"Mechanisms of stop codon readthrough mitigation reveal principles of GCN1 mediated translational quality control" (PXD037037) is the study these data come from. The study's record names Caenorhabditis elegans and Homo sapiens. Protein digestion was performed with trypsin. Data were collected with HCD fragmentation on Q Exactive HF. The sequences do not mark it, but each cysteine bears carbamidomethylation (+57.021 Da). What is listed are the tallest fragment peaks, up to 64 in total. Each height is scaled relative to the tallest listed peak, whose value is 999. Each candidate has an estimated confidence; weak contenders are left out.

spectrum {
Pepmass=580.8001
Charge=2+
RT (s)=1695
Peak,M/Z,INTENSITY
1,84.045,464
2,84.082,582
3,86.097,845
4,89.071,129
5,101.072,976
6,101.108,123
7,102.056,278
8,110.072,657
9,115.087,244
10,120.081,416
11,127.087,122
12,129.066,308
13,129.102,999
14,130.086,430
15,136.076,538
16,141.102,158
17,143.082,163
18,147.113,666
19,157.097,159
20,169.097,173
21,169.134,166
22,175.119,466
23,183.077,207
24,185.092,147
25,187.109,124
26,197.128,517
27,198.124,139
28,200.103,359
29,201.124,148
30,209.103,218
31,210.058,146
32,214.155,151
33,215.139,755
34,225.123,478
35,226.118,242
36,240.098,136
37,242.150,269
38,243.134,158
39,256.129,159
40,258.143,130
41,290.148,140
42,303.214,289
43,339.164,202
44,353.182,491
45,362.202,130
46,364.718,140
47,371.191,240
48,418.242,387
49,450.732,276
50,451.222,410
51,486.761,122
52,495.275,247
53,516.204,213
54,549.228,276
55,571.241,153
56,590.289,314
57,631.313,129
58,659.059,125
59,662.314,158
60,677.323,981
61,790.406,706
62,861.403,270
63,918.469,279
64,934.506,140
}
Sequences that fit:
1. ELQLSGDDRK (prob. 99%)
Formula: C47H81N15O19; Intensity explained: 59%; Cleavages seen: 7 of 9; Organism: Caenorhabditis elegans; Order taken from the database: E1-L2, G6-D7
Fragment assignments:
| m/z | ion |
|---|---|
| 84.045 | imm E-18 |
| 84.082 | imm K-17 |
| 86.097 | imm L/I |
| 101.072 | imm Q |
| 101.108 | imm K |
| 102.056 | a1 |
| 129.102 | y1-18 |
| 130.086 | y1-17 |
| 147.113 | y1 |
| 201.124 | int LS |
| 214.155 | int LQ-28 |
| 215.139 | a2 |
| 225.123 | b2-18 |
| 242.150 | int LQ |
| 243.134 | b2 |
| 258.143 | int LSG |
| 303.214 | y2 |
| 339.164 | y6^2+ |
| 353.182 | b3-18 |
| 371.191 | b3 |
| 418.242 | y3 |
| 450.732 | y8-18^2+ |
| 451.222 | y8-17^2+ |
| 590.289 | y5 |
| 677.323 | y6 |
| 790.406 | y7 |
| 918.469 | y8 |